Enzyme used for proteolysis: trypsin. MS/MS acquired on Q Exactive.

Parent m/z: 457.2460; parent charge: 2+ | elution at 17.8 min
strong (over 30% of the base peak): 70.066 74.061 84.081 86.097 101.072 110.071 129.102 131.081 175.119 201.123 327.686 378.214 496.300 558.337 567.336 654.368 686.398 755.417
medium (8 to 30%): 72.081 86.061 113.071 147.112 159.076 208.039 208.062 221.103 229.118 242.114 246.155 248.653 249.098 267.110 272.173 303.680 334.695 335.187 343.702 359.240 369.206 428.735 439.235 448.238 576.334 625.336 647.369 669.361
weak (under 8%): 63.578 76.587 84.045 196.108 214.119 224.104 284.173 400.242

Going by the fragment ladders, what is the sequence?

The precursor ion at m/z 457.2460 carries charge 2+, so its neutral mass is 912.477 Da.

y series | from C-terminus | start H2O + H+ (19.018):
y1 175.119: +156.101 = R
y2 246.155: +71.036 = A
y3 359.240: +113.085 = L/I
y4 496.300: +137.060 = H
y5 567.336: +71.036 = A
y6 654.368: +87.032 = S
y7 755.417: +101.049 = T
Last y ion to MH+: 158.07 = possibly A + S, or G + T (order not shown)

Sequence with mass gaps: <158.07>TSAHLAR. I and L are not distinguished.

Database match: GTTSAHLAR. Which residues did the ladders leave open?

The gap of 158.07 is GT, calculated 158.069.
Its calculated mass is 912.478 Da, and the precursor gives 912.477.

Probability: 99%
Fragment ions: {"y6": 654.368, "y7": 755.417, "y4": 496.300, "immonium T": 74.061, "y5": 567.336, "a2": 131.081, "y1": 175.119, "y7(2+)": 378.214, "immonium L/I": 86.097, "y6(2+)": 327.686, "immonium H": 110.071, "y4(2+)": 248.653, "y3": 359.240, "b2": 159.076, "y7-H2O(2+)": 369.206, "b3-H2O": 242.114, "p-H2O(2+)": 448.238, "y2": 246.155, "y8(2+)": 428.735, "y5(2+)": 284.173}